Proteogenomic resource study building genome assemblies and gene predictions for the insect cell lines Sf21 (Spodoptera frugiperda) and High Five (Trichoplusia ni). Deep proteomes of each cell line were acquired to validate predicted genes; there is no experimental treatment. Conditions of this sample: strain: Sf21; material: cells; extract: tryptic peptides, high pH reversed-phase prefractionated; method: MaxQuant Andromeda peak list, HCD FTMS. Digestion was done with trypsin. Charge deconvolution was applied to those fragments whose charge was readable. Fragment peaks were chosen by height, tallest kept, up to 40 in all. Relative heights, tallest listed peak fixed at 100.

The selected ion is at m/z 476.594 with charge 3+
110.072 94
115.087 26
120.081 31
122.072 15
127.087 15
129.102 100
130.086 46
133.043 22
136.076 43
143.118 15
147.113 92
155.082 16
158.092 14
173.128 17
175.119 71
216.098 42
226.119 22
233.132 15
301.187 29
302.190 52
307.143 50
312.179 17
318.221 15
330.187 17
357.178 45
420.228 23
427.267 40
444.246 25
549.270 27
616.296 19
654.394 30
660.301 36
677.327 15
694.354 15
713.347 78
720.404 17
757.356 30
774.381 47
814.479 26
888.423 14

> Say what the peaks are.
y1 at 147.11, y2 at 307.14, y3 at 420.23, y4 at 549.27, y5 at 677.33, y6 at 774.38, y8 at 888.42, b4 at 427.27, b7 at 654.39, y1-H2O at 129.10, y1-NH3 at 130.09, y5-NH3 at 660.30, y6-NH3 at 757.36, imm(C(cam)) at 133.04

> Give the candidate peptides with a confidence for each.
KINALGGPQEIC[Carbamidomethyl]K
Assignment confidence: 99%

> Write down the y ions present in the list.
y1, y2, y3, y4, y5, y6 and y8.

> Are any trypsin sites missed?
n = 1; after K1.

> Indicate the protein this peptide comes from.
SFRICE_007110 (SFRICE_007110, A0A2H1W8U3, Spodoptera frugiperda), residues 32 to 44.

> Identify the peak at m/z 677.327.
m/z 677.327 = y5; the last 5 residues (QEICK), charge 1+.